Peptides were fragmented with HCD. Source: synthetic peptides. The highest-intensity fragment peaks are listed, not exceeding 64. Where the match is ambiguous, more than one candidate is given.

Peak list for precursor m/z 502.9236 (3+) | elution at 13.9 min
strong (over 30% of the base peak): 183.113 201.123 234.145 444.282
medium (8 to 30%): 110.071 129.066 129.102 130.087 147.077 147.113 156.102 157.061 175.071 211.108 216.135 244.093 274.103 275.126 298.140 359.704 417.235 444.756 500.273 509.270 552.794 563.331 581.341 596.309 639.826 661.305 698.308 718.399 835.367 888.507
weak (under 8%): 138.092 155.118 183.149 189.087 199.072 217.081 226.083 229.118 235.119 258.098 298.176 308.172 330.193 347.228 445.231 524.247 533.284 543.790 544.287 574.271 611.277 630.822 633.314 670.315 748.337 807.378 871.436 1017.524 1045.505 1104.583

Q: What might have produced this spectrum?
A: EVSSSEGIHHPISK - 99%

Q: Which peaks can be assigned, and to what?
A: imm H (110.071) | y1-H2O (129.102) | y1-NH3 (130.087) | internal SS-CO (147.077) | y1 (147.113) | internal SS-H2O (157.061) | internal SS (175.071) | internal SE-CO (189.087) | internal SE-H2O (199.072) | a2 (201.123) | b2-H2O (211.108) | y2-H2O (216.135) | internal SE (217.081) | b2 (229.118) | y2 (234.145) | internal HP (235.119) | internal SEG (274.103) | internal HH (275.126) | b3-H2O (298.140) | internal PIS (298.176) | internal GIH (308.172) | y3 (347.228) | y6(2+) (359.704) | y4 (444.282) | y8(2+) (444.756) | internal GIHH (445.231) | y9-H2O(2+) (500.273) | y10-H2O(2+) (543.790) | y10-H2O(2+) iso1 (544.287) | y10(2+) (552.794) | y5-H2O (563.331) | y5 (581.341) | y11(2+) (596.309) | y12-H2O(2+) (630.822) | y12(2+) (639.826) | y6 (718.399) | y8 (888.507) | y10 (1104.583)

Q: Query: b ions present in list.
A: b2.

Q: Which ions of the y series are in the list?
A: y1, y2, y3, y4, y5, y6, y8, y10, y11 and y12.